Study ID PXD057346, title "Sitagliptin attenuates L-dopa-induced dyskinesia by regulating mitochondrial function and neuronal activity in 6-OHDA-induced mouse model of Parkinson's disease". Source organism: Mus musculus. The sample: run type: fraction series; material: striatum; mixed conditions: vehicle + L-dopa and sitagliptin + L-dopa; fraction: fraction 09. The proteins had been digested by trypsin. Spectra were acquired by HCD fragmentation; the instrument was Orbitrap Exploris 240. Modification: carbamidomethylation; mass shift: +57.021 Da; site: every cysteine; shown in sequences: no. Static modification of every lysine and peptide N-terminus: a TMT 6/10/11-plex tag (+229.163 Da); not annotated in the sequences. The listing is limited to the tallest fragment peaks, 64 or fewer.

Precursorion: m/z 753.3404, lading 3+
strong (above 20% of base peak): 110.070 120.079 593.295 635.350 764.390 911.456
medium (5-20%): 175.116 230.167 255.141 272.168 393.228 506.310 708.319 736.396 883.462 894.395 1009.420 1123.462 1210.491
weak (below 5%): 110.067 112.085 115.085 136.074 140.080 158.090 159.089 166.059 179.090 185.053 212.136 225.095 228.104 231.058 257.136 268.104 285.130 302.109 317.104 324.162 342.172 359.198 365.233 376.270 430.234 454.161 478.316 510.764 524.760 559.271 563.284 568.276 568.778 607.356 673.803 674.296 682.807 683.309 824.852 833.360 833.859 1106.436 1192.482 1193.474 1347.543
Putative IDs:
* YIEEFHSNDWDYASPR, 0.99
Calculated mass: 2257.0279 Da | Intensity explained: 95% | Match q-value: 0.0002 | Protein match: Microtubule cross-linking factor 1 (Mtcl1, Q3UHU5) | Position in protein: 1413-1428 | Taxon: Mus musculus | Observed mass: 2256.999 Da
Annotated peaks: 175.116 is y1 | 272.168 is y2 | 359.198 is y3 | 430.234 is y4 | 593.295 is y5 | 708.319 is y6 | 894.395 is y7 | 1009.420 is y8 | 1123.462 is y9 | 1210.491 is y10 | 1347.543 is y11 | 393.228 is b1 | 506.310 is b2 | 635.350 is b3 | 764.390 is b4 | 911.456 is b5 | 524.760 is b6^2 | 568.276 is b7^2 | 682.807 is b9^2 | 833.360 is b11^2 | 158.090 is y1-NH3 | 255.141 is y2-NH3 | 342.172 is y3-NH3 | 1106.436 is y9-NH3 | 1192.482 is y10-H2O | 1193.474 is y10-NH3 | 559.271 is b7-H2O^2 | 673.803 is b9-H2O^2 | 674.296 is b9-NH3^2 | 824.852 is b11-NH3^2 | 365.233 is a1 | 478.316 is a2 | 607.356 is a3 | 736.396 is a4 | 883.462 is a5 | 225.095 is HS internal | 257.136 is FH-CO internal | 285.130 is FH internal | 302.109 is DW internal | 317.104 is SND internal | 454.161 is HSND internal | 110.070 is immonium H | 112.085 is immonium R-NH3 | 120.079 is immonium F | 136.074 is immonium Y | 159.089 is immonium W | 230.167 is tag ion | 568.778 is b7^2+i | 683.309 is b9^2+i | 833.859 is b11^2+i